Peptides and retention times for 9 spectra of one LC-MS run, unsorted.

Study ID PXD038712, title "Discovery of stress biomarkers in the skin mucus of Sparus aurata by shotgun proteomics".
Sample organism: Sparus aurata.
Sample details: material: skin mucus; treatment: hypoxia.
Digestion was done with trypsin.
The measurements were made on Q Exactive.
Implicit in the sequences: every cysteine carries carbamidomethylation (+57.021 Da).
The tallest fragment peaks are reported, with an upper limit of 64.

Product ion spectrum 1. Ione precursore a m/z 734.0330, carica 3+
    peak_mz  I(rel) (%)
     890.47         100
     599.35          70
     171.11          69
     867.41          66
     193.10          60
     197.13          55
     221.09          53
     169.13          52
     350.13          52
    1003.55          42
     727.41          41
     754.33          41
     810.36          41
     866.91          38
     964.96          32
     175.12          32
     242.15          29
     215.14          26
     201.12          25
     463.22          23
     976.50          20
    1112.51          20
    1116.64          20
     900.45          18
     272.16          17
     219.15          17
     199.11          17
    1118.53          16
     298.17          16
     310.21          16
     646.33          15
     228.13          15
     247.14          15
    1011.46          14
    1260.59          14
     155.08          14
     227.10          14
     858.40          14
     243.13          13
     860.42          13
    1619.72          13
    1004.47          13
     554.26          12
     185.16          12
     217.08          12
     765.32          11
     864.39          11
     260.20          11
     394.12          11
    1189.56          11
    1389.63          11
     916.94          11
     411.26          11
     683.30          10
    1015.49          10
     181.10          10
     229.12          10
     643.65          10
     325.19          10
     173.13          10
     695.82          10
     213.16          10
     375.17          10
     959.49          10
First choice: AVTPVLTEEAANHIAEEYSR
Est. probability: 0.99
Peak labels: y1 +R at 175.12 | y4 +EYS at 554.26 | y5 +E at 683.30 | y6 +A at 754.33 | y7 +I at 867.41 | y8 +H at 1004.47 | y9 +N at 1118.53 | y10 +A at 1189.56 | y11 +A at 1260.59 | y12 +E at 1389.63 | y14 +TE at 1619.72 | y14²⁺ at 810.36 | y15²⁺ +L at 866.91 | y17²⁺ +PV at 964.96 | y17³⁺ at 643.65 | y18²⁺ +T at 1015.49 | b2 +AV at 171.11 | b3 +T at 272.16 | y15-NH3²⁺ at 858.40 | internal VTP at 298.17 | internal PVL at 310.21 | internal TPVL at 411.26
Looks chimeric with: GYELLYQPEVVR (2+, m/z 733.39): b2 at 221.09 | b3 at 350.13 | b4 at 463.22 | y5 at 599.35 | y6 at 727.41 | y7 at 890.47 | y8 at 1003.55 | y9 at 1116.64
Retention time: 104.1 min

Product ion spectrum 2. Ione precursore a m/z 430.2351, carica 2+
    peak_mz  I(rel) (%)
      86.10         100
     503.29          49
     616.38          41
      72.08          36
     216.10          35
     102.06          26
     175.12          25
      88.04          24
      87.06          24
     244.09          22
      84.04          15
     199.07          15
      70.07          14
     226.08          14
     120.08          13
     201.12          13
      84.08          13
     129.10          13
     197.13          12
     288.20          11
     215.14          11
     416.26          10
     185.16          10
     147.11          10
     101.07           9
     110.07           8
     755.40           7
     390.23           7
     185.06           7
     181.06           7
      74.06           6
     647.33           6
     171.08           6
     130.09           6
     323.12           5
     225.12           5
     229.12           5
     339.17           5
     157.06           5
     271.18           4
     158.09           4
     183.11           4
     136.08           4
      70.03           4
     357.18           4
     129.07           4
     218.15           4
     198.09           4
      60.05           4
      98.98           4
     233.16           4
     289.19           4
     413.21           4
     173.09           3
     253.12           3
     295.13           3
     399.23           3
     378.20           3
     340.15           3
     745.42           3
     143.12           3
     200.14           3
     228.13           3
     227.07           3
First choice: NELSQLR
Est. probability: 0.99
Peak labels: y1 +R at 175.12 | y2 +L at 288.20 | y3 +Q at 416.26 | y4 +S at 503.29 | y5 +L at 616.38 | y6 +E at 745.42 | b2 +NE at 244.09 | b3 +L at 357.18 | y1-NH3 at 158.09 | y2-NH3 at 271.18 | y3-NH3 at 399.23 | b2-H2O at 226.08 | b2-NH3 at 227.07 | b3-H2O at 339.17 | b3-NH3 at 340.15 | a1 at 87.06 | a2 at 216.10 | internal LS-H2O at 183.11 | internal LS at 201.12 | imm(S) at 60.05 | imm(E-H2O) at 84.04 | imm(L/I) at 86.10 | imm(Q) at 101.07 | imm(E) at 102.06
Retention time: 33.8 min

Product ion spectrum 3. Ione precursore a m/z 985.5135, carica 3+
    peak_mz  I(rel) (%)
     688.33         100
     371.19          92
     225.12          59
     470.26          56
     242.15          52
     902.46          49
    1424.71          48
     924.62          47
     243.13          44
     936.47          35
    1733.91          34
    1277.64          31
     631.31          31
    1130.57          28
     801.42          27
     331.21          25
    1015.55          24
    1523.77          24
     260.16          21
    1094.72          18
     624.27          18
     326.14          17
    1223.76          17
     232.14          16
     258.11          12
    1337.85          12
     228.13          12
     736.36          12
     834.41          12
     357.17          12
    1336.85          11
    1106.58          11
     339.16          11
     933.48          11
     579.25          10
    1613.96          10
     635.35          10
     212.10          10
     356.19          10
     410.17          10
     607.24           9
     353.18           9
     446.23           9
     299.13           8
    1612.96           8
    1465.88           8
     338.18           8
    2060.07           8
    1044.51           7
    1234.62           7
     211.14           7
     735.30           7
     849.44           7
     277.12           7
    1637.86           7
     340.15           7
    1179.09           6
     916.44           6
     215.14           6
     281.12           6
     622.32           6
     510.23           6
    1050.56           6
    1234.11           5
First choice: (ac)-SIQVQPSNPNNPIVFFDITIGGQDVGR
Est. probability: 0.90
Peak labels: y2 +GR at 232.14 | y3 +V at 331.21 | y4 +D at 446.23 | y6 +GQ at 631.31 | y7 +G at 688.33 | y8 +I at 801.42 | y9 +T at 902.46 | y10 +I at 1015.55 | y11 +D at 1130.57 | y12 +F at 1277.64 | y13 +F at 1424.71 | y14 +V at 1523.77 | y16 +PI at 1733.91 | y22²⁺ at 1179.09 | b2 +(ac)-SI at 243.13 | b3 +Q at 371.19 | b4 +V at 470.26 | y23-H2O²⁺ at 1234.11 | b2-H2O at 225.12 | b3-H2O at 353.18 | a2 at 215.14 | internal PI at 211.14 | internal NP at 212.10 | internal QV at 228.13 | internal IQ at 242.15 | internal PSN-H2O at 281.12 | internal PSN at 299.13 | internal NPN at 326.14 | internal QVQ at 356.19 | internal FFD at 410.17 | internal PSNPN at 510.23 | internal PSNPNN at 624.27 | internal PNNPIV at 635.35
Retention time: 153.0 min

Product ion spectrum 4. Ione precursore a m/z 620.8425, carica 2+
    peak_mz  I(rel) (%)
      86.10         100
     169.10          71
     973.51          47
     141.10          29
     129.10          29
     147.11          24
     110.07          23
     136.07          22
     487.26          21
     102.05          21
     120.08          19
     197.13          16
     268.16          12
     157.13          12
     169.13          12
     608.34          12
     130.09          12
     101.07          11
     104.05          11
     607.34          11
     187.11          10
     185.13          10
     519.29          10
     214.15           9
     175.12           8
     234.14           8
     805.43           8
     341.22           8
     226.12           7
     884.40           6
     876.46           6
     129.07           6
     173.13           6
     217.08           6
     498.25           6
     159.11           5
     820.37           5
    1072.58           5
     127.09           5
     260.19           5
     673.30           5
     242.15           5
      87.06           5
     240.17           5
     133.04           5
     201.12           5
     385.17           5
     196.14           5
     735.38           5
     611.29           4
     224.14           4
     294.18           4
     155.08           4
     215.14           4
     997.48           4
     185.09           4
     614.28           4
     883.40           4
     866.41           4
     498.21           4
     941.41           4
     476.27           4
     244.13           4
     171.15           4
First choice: APVPASELLESK
Est. probability: 0.99
Peak labels: y1 +K at 147.11 | y2 +S at 234.14 | y4 +LE at 476.27 | y7 +SEL at 805.43 | y8 +A at 876.46 | y9 +P at 973.51 | y9²⁺ at 487.26 | y10 +V at 1072.58 | b2 +AP at 169.10 | b3 +V at 268.16 | y1-H2O at 129.10 | y1-NH3 at 130.09 | a2 at 141.10 | a3 at 240.17 | internal PV-CO at 169.13 | internal PV at 197.13 | internal SE at 217.08 | internal PVP at 294.18 | internal PASE at 385.17 | internal PASEL at 498.25 | imm(L/I) at 86.10 | imm(E) at 102.05
Retention time: 69.7 min

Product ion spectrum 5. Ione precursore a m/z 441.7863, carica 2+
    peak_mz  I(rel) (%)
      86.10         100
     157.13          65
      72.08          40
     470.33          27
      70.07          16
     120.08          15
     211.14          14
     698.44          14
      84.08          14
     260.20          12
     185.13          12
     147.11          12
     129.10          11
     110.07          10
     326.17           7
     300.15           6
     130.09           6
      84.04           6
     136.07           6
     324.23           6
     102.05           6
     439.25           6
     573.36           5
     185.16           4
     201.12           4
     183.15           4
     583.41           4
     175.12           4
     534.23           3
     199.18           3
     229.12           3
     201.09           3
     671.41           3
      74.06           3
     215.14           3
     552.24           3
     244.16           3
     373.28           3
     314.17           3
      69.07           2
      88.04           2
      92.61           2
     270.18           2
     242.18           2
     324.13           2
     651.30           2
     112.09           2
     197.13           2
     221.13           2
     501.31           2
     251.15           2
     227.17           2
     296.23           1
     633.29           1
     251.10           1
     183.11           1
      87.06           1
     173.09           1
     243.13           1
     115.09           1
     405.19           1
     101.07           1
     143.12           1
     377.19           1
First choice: AIDIPLIK
Est. probability: 0.99
Peak labels: y1 +K at 147.11 | y2 +I at 260.20 | y3 +L at 373.28 | y4 +P at 470.33 | y5 +I at 583.41 | y6 +D at 698.44 | b2 +AI at 185.13 | b3 +D at 300.15 | y1-H2O at 129.10 | y1-NH3 at 130.09 | y2-H2O at 242.18 | a2 at 157.13 | internal IP-CO at 183.15 | internal LI-CO at 199.18 | internal ID-CO at 201.12 | internal IP at 211.14 | internal LI at 227.17 | internal ID at 229.12 | internal IPL at 324.23 | internal DIP at 326.17 | internal IDIP at 439.25 | imm(P) at 70.07 | imm(K-NH3) at 84.08 | imm(L/I) at 86.10 | imm(D) at 88.04
Retention time: 97.5 min

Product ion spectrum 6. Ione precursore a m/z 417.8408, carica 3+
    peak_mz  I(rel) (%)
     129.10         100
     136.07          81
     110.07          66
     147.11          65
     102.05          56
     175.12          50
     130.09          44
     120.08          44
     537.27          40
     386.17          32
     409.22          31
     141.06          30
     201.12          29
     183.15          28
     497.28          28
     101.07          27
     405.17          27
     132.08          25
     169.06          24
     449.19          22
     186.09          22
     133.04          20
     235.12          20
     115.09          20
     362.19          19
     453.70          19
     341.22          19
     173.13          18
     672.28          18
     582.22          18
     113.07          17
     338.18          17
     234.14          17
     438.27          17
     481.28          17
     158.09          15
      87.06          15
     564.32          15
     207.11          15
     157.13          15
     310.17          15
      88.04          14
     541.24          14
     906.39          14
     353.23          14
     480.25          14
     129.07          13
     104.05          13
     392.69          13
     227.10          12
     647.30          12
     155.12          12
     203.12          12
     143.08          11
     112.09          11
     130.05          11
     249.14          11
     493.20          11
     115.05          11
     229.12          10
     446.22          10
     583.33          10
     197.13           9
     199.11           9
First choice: ANCPHMCAYK
Est. probability: 0.99
Peak labels: y1 +K at 147.11 | y2 +Y at 310.17 | y4 +CA at 541.24 | y5 +M at 672.28 | y6²⁺ +H at 405.17 | y7 +P at 906.39 | y7²⁺ at 453.70 | b2 +AN at 186.09 | y1-H2O at 129.10 | y1-NH3 at 130.09 | y9-NH3²⁺ at 582.22 | b2-NH3 at 169.06 | a2 at 158.09 | imm(N) at 87.06 | imm(M) at 104.05 | imm(H) at 110.07 | imm(C(cam)) at 133.04 | imm(Y) at 136.07
Looks chimeric with: RPVAGTEGAAYR (3+, m/z 416.55): y1 at 175.12 | y2 at 338.18 | b3 at 353.23 | y3 at 409.22 | y4 at 480.25 | b5 at 481.28 | y5 at 537.27
Retention time: 24.3 min

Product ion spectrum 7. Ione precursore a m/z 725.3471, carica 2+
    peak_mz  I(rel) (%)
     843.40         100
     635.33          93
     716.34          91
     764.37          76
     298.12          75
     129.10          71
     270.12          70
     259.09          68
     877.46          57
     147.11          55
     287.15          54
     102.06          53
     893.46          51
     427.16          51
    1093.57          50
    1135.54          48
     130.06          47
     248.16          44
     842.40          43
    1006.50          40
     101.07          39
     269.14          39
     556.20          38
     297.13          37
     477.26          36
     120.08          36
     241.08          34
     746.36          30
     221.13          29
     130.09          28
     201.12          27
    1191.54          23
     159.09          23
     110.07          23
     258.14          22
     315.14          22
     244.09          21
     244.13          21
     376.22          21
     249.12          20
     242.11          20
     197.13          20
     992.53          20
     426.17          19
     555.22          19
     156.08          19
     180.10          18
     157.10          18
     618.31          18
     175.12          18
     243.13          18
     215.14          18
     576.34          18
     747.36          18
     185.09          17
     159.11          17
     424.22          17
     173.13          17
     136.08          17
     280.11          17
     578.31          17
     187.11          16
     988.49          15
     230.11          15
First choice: QWEELEGTTQTK
Est. probability: 0.99
Peak labels: y1 +K at 147.11 | y2 +T at 248.16 | y3 +Q at 376.22 | y4 +T at 477.26 | y5 +T at 578.31 | y6 +G at 635.33 | y7 +E at 764.37 | y8 +L at 877.46 | y9 +E at 1006.50 | y10 +E at 1135.54 | b2 +QW at 315.14 | y1-H2O at 129.10 | y1-NH3 at 130.09 | y6-NH3 at 618.31 | y7-H2O at 746.36 | y9-H2O at 988.49 | b2-H2O at 297.13 | b2-NH3 at 298.12 | b3-H2O at 426.17 | b3-NH3 at 427.16 | b4-H2O at 555.22 | b4-NH3 at 556.20 | a1 at 101.07 | a2 at 287.15 | prec-H2O²⁺ at 716.34 | internal EL-CO at 215.14 | internal TQ at 230.11 | internal EE-H2O at 241.08 | internal EL at 243.13 | internal EE at 259.09 | imm(E) at 102.06 | imm(W) at 159.09
Retention time: 54.2 min

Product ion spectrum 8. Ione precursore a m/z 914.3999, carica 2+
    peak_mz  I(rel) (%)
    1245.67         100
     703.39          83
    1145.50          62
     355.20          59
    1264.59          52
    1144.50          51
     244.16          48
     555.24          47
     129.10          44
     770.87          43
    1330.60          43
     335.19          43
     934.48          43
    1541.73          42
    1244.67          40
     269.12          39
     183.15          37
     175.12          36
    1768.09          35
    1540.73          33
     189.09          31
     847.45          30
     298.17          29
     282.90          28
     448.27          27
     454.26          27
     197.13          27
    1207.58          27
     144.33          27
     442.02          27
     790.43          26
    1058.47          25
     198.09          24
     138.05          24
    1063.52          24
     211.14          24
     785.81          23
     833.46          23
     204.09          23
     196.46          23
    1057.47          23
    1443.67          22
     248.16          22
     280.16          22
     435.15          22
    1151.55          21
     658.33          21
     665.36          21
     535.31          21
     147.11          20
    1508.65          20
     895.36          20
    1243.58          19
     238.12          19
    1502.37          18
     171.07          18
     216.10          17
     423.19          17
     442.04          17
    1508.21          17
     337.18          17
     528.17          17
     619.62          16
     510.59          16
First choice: TSMDEGGSESGSPASLSTK
Est. probability: 0.99
Peak labels: y1 +K at 147.11 | y2 +T at 248.16 | y3 +S at 335.19 | y4 +L at 448.27 | y5 +S at 535.31 | y7 +PA at 703.39 | y8 +S at 790.43 | y9 +G at 847.45 | y10 +S at 934.48 | y11 +E at 1063.52 | y13 +GS at 1207.58 | y14 +G at 1264.59 | y16 +DE at 1508.65 | b2 +TS at 189.09 | b4 +MD at 435.15 | y1-H2O at 129.10 | b2-H2O at 171.07
Retention time: 36.6 min

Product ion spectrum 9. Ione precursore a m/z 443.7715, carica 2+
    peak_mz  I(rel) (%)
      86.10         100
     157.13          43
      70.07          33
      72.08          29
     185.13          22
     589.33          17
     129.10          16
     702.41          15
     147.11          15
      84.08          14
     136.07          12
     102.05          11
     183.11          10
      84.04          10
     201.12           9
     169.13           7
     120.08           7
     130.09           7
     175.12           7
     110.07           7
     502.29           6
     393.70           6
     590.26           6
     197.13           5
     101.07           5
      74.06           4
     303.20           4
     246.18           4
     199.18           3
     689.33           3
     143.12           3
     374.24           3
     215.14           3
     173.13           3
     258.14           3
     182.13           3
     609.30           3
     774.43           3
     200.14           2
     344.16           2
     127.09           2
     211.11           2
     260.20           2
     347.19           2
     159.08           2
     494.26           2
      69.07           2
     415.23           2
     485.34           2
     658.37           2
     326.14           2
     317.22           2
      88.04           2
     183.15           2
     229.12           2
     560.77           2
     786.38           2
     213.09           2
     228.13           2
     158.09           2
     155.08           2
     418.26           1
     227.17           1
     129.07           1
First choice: ALLSGAAGVK
Est. probability: 0.99
Peak labels: y1 +K at 147.11 | y2 +V at 246.18 | y3 +G at 303.20 | y4 +A at 374.24 | y6 +GA at 502.29 | y7 +S at 589.33 | y8 +L at 702.41 | b2 +AL at 185.13 | y1-H2O at 129.10 | y1-NH3 at 130.09 | a2 at 157.13 | internal GA-CO at 101.07 | internal GA at 129.07 | internal LS-CO at 173.13 | internal LS-H2O at 183.11 | internal LL-CO at 199.18 | internal LS at 201.12 | internal LL at 227.17 | internal AGV at 228.13 | internal LSG at 258.14 | imm(V) at 72.08 | imm(K-NH3) at 84.08 | imm(L/I) at 86.10
Retention time: 41.0 min